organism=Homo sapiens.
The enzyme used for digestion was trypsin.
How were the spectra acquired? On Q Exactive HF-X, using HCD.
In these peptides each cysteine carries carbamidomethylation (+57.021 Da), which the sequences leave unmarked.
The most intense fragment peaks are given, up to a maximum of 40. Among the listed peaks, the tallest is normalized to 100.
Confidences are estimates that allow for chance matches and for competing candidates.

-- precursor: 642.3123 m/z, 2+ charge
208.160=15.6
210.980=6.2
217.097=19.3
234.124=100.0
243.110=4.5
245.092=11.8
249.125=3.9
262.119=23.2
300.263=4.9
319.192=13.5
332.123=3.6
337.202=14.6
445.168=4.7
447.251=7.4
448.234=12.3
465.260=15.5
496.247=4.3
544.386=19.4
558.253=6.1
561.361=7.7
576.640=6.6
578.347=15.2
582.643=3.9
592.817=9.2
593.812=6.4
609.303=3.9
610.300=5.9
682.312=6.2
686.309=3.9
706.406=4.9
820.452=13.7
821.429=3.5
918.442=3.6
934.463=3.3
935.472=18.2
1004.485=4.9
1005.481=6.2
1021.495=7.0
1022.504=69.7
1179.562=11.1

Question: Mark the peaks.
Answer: 208.160 = y2 | 337.202 = y3 | 465.260 = y4 | 578.347 = y5 | 706.406 = y6 | 820.452 = y7 | 935.472 = y8 | 1022.504 = y9 | 262.119 = b2 | 319.192 = y3-H2O | 447.251 = y4-H2O | 448.234 = y4-NH3 | 918.442 = y8-NH3 | 1004.485 = y9-H2O | 1005.481 = y9-NH3 | 245.092 = b2-NH3 | 332.123 = b3-NH3 | 234.124 = a2 | 243.110 = int(NQ) | 445.168 = int(SDNQ)

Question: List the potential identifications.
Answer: NFSDNQLQEGK[+4.0251]
Confidence: confident, 99%
Not ruled out: none